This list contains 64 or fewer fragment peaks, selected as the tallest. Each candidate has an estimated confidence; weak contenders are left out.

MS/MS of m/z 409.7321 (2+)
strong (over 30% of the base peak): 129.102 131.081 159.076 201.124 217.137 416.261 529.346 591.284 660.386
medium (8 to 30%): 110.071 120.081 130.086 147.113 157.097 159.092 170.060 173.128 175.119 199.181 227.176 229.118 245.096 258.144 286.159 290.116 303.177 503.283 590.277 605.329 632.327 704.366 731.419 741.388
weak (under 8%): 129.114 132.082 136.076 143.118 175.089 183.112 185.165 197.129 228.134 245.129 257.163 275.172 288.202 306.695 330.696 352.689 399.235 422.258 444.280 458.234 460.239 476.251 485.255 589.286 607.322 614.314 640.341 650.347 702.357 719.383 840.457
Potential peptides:
1. SAMILQR	very strong
Formula: C34H63N11O10S | Precursor error: +2.0 ppm | Intensity explained: 45% | Bonds covered: 6 of 6 | Neutral mass: 817.450 Da | Residues the ladder does not order: none
Peak identities: 129.114 (immonium R), 131.081 (a2), 159.076 (b2), 175.119 (y1), 199.181 (internal-IL-CO), 227.176 (internal-IL), 290.116 (b3), 303.177 (y2), 330.696 (y5²⁺), 399.235 (y3-NH3), 416.261 (y3), 529.346 (y4), 660.386 (y5), 731.419 (y6)
Another precursor seems to contribute: GVVEVTHDLQK (3+), giving 147.113 (y1), 157.097 (b2), 275.172 (y2), 503.283 (y4), 640.341 (y5), 741.388 (y6), 840.457 (y7)

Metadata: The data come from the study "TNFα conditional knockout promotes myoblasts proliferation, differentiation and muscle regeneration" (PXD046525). Organism: Mus musculus. Sample conditions: material: primary myoblasts; genotype: floxed control (Tnf flox); time: 2 days differentiation; extract: nuclear protein fraction. Proteins were proteolysed with trypsin. For these measurements the instrument was Orbitrap Exploris 480 and fragmentation was done by HCD.